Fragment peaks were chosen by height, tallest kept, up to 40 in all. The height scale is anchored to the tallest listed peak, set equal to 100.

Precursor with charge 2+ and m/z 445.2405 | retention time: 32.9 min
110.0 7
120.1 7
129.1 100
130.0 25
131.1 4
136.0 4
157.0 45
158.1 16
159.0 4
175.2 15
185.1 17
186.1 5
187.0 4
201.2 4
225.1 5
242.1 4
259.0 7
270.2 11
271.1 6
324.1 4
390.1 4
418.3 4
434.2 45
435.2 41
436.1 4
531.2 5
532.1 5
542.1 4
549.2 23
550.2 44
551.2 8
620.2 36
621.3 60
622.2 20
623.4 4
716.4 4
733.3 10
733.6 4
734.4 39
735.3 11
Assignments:
- 129.1: a2
- 157.0: b2
- 175.2: y1
- 242.1: a3
- 259.0: y2-17
- 270.2: b3
- 434.2: y4
- 531.2: y5-18
- 532.1: y5-17
- 549.2: y5
- 620.2: y6
- 716.4: y7-17
- 733.3: y7
Best match: GVLADGTTR
Estimated probability: 99%
PTMs: none | Calculated monoisotopic mass: 888.4665 Da | Error: -0.1 ppm | Matched intensity: 47% | Observed mass: 888.466 Da

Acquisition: Taxonomy: Mus musculus. Cleavage enzyme: trypsin. Low-resolution MS/MS; allow 0.5 m/z on fragment masses.